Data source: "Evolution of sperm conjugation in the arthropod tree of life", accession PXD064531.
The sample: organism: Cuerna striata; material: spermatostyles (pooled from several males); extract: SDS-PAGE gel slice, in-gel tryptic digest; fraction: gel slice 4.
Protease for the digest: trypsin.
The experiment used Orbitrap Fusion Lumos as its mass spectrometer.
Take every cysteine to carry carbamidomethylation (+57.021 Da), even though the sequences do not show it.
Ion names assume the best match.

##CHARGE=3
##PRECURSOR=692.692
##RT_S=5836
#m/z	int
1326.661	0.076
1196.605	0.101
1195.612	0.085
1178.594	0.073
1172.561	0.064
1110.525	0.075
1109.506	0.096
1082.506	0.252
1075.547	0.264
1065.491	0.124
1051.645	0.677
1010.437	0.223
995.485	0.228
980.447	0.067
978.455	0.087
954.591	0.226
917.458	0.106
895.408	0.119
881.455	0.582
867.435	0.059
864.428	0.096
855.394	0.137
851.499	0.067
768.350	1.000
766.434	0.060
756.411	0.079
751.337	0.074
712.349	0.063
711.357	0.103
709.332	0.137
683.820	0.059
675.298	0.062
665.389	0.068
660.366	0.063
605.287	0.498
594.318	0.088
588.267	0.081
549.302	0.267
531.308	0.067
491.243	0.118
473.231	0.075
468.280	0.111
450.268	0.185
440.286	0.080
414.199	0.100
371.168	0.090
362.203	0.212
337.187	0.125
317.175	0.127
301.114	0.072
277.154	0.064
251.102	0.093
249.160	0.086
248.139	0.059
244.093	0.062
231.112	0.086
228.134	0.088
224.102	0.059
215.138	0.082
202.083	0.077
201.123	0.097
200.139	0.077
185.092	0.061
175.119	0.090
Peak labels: 362.203 [y(3) +SQK], 491.243 [y(4) +E], 605.287 [y(5) +N], 768.350 [y(6) +Y], 995.485 [y(8) +NL], 1082.506 [y(9) +S], 468.280 [b(5)], 766.434 [b(8) +LNA], 473.231 [y(4)-H2O], 588.267 [y(5)-NH3], 978.455 [y(8)-NH3], 1065.491 [y(9)-NH3], 337.187 [b(4)-H2O], 450.268 [b(5)-H2O], 1178.594 [b(12)-NH3], 440.286 [a(5)], 301.114 [internal NAD], 414.199 [internal LNAD]
Proposed peptide: IGPSILNADLSNLYNESQK
Estimated confidence: 99%
Calculated mass: 2075.0535 Da | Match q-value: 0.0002 | From protein: Ribulose-phosphate 3-epimerase (g.4356, A0A1B6FFY3) | Protein positions: 15-33